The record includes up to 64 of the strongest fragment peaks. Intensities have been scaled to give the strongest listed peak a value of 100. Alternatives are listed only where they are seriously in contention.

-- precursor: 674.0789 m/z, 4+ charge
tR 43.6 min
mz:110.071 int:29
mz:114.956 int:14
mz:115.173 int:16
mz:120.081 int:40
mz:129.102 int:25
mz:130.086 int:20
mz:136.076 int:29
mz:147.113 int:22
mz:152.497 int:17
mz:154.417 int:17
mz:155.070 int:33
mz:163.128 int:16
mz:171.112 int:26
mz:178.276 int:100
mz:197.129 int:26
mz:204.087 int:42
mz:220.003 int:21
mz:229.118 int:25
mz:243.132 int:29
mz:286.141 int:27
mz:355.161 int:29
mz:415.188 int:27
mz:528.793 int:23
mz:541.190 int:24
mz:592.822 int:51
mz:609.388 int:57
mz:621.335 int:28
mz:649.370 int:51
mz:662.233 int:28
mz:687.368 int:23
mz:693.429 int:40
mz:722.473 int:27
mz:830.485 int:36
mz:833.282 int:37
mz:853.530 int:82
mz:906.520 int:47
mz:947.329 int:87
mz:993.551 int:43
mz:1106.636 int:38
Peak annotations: 147.113 -> y_1 +K | 621.335 -> y_5 | 906.520 -> y_8 +TAI | 993.551 -> y_9 +S | 1106.636 -> y_10 +L | 662.233 -> b_5 | 833.282 -> b_7 +GN | 947.329 -> b_8 +N | 129.102 -> y_1-H2O | 130.086 -> y_1-NH3 | 286.141 -> internal LDG | 110.071 -> imm. H | 136.076 -> imm. Y
Plausible peptides: {"MHDYDGNNLLDGLELSTAITHVHK": "probable, 90%"}
PTMs: none
Theoretical neutral mass: 2692.2915 Da
Share of listed intensity explained: 34%
Bonds covered: 8 of 23
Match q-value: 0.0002
From protein: Multiple coagulation factor deficiency protein 2 (MCFD2, Q8NI22)
Location: 79-102
Measured neutral mass: 2692.286 Da
Order taken from the database: M1-D5, G6-N7, L9-E14, T17-I19, T20-H23

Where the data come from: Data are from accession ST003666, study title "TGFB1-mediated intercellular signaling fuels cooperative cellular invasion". Sample species: Homo sapiens. Sample conditions: material: conditioned medium; strain: leader subpopulation. enzyme=trypsin. Acquired on Thermo Orbitrap Fusion Lumos Tribrid with HCD.